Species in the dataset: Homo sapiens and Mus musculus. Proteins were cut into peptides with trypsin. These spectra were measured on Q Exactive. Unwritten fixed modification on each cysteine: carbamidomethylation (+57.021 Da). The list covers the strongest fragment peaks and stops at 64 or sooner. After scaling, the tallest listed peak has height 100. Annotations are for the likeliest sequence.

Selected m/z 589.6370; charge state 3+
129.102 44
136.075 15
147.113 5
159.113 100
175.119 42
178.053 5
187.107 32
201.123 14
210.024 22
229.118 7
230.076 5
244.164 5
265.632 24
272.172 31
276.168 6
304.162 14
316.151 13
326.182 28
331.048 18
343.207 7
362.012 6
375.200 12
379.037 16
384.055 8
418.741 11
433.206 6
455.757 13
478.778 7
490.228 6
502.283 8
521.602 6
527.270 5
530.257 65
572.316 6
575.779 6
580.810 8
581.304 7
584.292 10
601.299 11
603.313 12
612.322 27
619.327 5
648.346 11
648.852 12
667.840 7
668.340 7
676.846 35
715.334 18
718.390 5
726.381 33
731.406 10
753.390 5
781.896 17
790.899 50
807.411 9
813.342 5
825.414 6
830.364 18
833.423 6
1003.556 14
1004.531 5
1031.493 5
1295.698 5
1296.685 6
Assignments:
a2+: 159.113
y14++: 790.899
y1+: 175.119
y12++: 676.846
y13++: 726.381
b2+: 187.107
y11++: 612.322
y14-H2O++: 781.896
immonium Y: 136.075
y9+: 1003.556
y2+: 304.162
internal-VE-CO: 201.123
b3+: 316.151
y3+: 375.200
y5+: 603.313
y6+: 731.406
y9++: 502.283
y12-NH3++: 668.340
internal-VE: 229.118
y12-H2O++: 667.840
y4+: 490.228
Sequence: SVEVEGYGSKKIDAER
Confidence: near certain, 99%
Modifications: none | Theoretical neutral mass: 1765.8846 Da | Mass error: +2.6 ppm | Intensity explained: 48% | Cleavages seen: 11 of 15 | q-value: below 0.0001 | Precursor neutral mass: 1765.889 Da